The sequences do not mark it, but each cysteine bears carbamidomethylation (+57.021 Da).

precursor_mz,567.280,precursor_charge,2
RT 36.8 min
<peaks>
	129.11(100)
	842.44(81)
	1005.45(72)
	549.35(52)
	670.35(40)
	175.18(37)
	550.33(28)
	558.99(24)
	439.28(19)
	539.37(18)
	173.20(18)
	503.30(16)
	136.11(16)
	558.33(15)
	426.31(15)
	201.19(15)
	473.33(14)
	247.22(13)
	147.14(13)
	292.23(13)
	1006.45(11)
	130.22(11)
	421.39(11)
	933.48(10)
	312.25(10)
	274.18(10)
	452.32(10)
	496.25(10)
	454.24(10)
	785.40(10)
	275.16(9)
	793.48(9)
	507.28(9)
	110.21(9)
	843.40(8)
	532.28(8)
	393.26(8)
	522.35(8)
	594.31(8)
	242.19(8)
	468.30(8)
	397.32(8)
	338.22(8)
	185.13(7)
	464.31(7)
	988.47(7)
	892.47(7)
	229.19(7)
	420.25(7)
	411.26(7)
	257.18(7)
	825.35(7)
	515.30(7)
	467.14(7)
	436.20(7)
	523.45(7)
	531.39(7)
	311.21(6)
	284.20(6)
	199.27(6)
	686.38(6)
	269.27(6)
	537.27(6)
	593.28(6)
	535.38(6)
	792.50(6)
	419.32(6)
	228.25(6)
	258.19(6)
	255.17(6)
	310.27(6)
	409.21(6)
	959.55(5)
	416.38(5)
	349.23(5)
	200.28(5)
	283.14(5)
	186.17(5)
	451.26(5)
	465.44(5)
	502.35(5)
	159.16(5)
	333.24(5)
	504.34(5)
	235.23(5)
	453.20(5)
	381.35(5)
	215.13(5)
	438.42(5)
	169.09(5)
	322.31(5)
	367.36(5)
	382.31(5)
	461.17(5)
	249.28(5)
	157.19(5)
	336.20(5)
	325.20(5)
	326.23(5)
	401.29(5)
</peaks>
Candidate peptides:
1. KYGDMINHR, confident, 99%
Elemental formula: C48H76N16O14S
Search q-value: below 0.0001
Precursor neutral mass: 1132.545 Da
Order not shown by the fragments: none
Fragment matches: 175.18 = y1, 312.25 = y2, 426.31 = y3, 539.37 = y4, 670.35 = y5, 785.40 = y6, 393.26 = y6^2, 842.44 = y7, 1005.45 = y8, 503.30 = y8^2, 292.23 = b2, 349.23 = b3, 464.31 = b4, 959.55 = b8, 157.19 = y1-H2O, 409.21 = y3-NH3, 522.35 = y4-NH3, 988.47 = y8-NH3, 274.18 = b2-H2O, 558.33 = p-H2O^2, 110.21 = immonium H, 136.11 = immonium Y, 843.40 = y7 13C, 1006.45 = y8 13C

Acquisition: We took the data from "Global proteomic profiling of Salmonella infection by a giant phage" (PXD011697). Organism of origin: Salmonella phage SPN3US. Conditions of this sample: material: cells; medium: M9CA medium with glucose. Digestion was done with trypsin. Analysis was carried out on Orbitrap Fusion Lumos. Fragment masses are of low resolution, good to about 0.5 m/z.